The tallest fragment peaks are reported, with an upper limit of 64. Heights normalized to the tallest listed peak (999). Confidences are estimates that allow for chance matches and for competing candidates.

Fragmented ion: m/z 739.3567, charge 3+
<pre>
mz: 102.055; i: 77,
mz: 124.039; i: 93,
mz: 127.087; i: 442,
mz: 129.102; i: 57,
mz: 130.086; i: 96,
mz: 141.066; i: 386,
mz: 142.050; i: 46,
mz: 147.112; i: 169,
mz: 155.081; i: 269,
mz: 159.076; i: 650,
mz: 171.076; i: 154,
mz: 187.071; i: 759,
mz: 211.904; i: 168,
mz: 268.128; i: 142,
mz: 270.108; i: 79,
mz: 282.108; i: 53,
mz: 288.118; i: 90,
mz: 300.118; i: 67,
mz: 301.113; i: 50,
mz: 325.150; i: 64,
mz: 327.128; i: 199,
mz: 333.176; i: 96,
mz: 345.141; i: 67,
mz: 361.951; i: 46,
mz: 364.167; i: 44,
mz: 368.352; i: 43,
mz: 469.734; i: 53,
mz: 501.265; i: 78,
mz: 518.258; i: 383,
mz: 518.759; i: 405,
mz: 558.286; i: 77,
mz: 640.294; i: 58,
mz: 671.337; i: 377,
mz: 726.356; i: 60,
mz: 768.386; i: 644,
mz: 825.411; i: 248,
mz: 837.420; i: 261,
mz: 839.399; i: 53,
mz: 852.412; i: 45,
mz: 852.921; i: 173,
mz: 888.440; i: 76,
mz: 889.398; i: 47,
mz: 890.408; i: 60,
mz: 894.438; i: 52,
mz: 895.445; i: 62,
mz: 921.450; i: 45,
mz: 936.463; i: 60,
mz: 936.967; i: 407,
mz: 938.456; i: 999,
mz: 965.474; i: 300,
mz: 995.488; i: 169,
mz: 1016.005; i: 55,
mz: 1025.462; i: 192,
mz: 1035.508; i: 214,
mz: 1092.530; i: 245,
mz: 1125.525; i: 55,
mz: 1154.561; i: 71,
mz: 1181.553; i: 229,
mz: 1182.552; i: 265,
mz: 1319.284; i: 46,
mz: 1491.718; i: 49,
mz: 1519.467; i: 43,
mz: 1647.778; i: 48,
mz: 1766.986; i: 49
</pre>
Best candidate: GETGPAGRP[+15.9949]GEVGPP[+15.9949]GPP[+15.9949]GPAGEK (confidence 90%)
PTMs: oxidation on P9, oxidation on P15 and oxidation on P18
Monoisotopic mass: 2215.0505 Da
Error: -1.0 ppm
Protein match: Collagen alpha-1(I) chain (Col1a1, P11087)
Position in protein: 900-923
Taxon: Mus musculus
Stretches of unproven order: G1-E2, P5-A6, G7-R8, G10-E11, P20-A21, G22-E23
Ion assignments: y10 at 938.456 | b2 at 187.071 | a2 at 159.076 | y8 at 768.386 | internal-GP-CO at 127.087 | y11++ isotope at 518.759 | y11++ at 518.258 | y7 at 671.337 | internal-GP at 155.081 | b13 isotope at 1182.552 | y9 at 825.411 | y12 at 1092.530 | b13 at 1181.553 | y11 at 1035.508 | b4-H2O at 327.128 | b11 at 1025.462 | y1 at 147.112 | internal-P[+15.9949]G at 171.076 | internal-GPP[+15.9949] at 268.128 | y1-NH3 at 130.086 | y3 at 333.176 | b3 at 288.118 | b3-H2O at 270.108 | y5 at 501.265 | imm. E at 102.055 | y6 at 558.286 | internal-P[+15.9949]GE at 300.118 | b4 at 345.141 | internal-GPP[+15.9949]G at 325.150 | b8 at 726.356 | y20++ at 936.463 | y1-H2O at 129.102 | y10++ at 469.734 | b9 at 839.399 | internal-P[+15.9949]GE-H2O at 282.108 | y18++ at 852.412

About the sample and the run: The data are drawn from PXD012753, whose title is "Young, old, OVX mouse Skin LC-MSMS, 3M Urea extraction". Organism: Mus musculus. Mass spectrometer used: Q Exactive.